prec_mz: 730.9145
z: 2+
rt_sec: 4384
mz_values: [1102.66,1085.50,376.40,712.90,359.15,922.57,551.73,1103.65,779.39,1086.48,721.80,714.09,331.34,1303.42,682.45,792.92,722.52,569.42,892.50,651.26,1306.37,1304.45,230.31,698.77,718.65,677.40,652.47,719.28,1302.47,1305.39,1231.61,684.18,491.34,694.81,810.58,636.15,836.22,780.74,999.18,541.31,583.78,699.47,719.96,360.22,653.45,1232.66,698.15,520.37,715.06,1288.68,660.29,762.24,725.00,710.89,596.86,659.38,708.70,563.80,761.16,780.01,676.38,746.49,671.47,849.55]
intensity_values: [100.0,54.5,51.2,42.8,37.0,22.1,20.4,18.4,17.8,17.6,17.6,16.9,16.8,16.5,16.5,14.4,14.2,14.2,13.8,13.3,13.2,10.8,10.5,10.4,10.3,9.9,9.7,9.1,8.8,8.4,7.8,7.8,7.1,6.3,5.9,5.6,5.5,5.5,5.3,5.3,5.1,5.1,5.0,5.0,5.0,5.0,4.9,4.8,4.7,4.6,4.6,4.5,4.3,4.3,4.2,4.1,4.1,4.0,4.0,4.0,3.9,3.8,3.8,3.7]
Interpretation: [+229.1629]-EPLLQC[+57.0215]DK[+229.1629] (very strong, 99%)
Modifications: a TMT 6/10/11-plex tag on the N-terminus, carbamidomethylation on C6 and a TMT 6/10/11-plex tag on K8
Elemental formula: C58[13C]8H111N13[15N]2O19S
Precursor error: +2.3 ppm
Stretches of unproven order: P2-L3
Assignments:
| m/z | ion |
|---|---|
| 331.34 | a1 |
| 359.15 | b1 |
| 360.22 | b1 iso1 |
| 376.40 | y1 |
| 491.34 | y2 |
| 541.31 | a3 |
| 551.73 | y7++ |
| 569.42 | b3 |
| 651.26 | y3 |
| 682.45 | b4 |
| 721.80 | parent-H2O++ |
| 762.24 | y4-NH3 |
| 779.39 | y4 |
| 810.58 | b5 |
| 892.50 | y5 |
| 1085.50 | b7 |
| 1086.48 | b7 iso1 |
| 1102.66 | y7 |
| 1103.65 | y7 iso1 |

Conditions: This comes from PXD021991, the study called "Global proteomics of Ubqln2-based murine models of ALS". Species in the dataset: Homo sapiens and Mus musculus. Sample details: material: hippocampus; tmt channels: Ubqln2 knockout and wild type littermates mixed; method: TMT10-plex SPS-MS3, Orbitrap Fusion; fraction: 3. Enzymatic digestion was performed using trypsin. Peptides were fragmented with CID. MS2 resolution: low (0.5 m/z tolerance).